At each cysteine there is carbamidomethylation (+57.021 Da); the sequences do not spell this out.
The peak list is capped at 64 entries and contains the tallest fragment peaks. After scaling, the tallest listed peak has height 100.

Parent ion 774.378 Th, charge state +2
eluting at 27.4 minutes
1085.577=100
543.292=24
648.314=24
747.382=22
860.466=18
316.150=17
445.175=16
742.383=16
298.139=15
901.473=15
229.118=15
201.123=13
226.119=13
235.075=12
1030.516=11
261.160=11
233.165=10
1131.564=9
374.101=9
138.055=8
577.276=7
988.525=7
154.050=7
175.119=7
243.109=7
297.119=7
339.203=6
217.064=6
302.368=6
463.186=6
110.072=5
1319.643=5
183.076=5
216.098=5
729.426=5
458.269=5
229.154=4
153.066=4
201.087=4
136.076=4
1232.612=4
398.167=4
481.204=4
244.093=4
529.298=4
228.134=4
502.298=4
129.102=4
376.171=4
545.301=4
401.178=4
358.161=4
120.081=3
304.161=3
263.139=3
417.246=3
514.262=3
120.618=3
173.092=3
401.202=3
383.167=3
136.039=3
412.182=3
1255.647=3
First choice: VESM[Oxidation]PQLVACIER (prob. 90%)
Elemental formula: C64H110N18O22S2; Cleavages seen: 11 of 12
Identified fragments:
1085.577=100 "y9+"
543.292=24 "y9++"
648.314=24 "y5+"
747.382=22 "y6+"
860.466=18 "y7+"
316.150=17 "b3+"
445.175=16 "b4-H2O+"
742.383=16 "parent-CH4SO++"
298.139=15 "b3-H2O+"
901.473=15 "?"
229.118=15 "b2+"
201.123=13 "a2+"
226.119=13 "internal PQ"
235.075=12 "internal SM[Oxidation]"
1030.516=11 "?"
261.160=11 "?"
233.165=10 "?"
1131.564=9 "?"
374.101=9 "?"
138.055=8 "?"
577.276=7 "y4+"
988.525=7 "y8+"
154.050=7 "?"
175.119=7 "y1+"
243.109=7 "?"
297.119=7 "?"
339.203=6 "internal PQL"
217.064=6 "internal SM[Oxidation]-H2O"
302.368=6 "?"
463.186=6 "b4+"
110.072=5 "?"
1319.643=5 "y11+"
183.076=5 "?"
216.098=5 "?"
729.426=5 "?"
458.269=5 "?"
229.154=4 "?"
153.066=4 "?"
201.087=4 "?"
136.076=4 "?"
1232.612=4 "y10+"
398.167=4 "?"
481.204=4 "?"
244.093=4 "?"
529.298=4 "?"
228.134=4 "?"
502.298=4 "?"
129.102=4 "?"
376.171=4 "?"
545.301=4 "?"
401.178=4 "?"
358.161=4 "?"
120.081=3 "?"
304.161=3 "y2+"
263.139=3 "?"
417.246=3 "y3+"
514.262=3 "?"
120.618=3 "?"
173.092=3 "?"
401.202=3 "?"
383.167=3 "?"
136.039=3 "?"
412.182=3 "?"
1255.647=3 "y11-CH4SO+"

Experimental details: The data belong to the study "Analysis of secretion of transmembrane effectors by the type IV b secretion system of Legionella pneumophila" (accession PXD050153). Derived from Legionella pneumophila. The peptides come from proteins digested with trypsin. Setup: Q Exactive, HCD.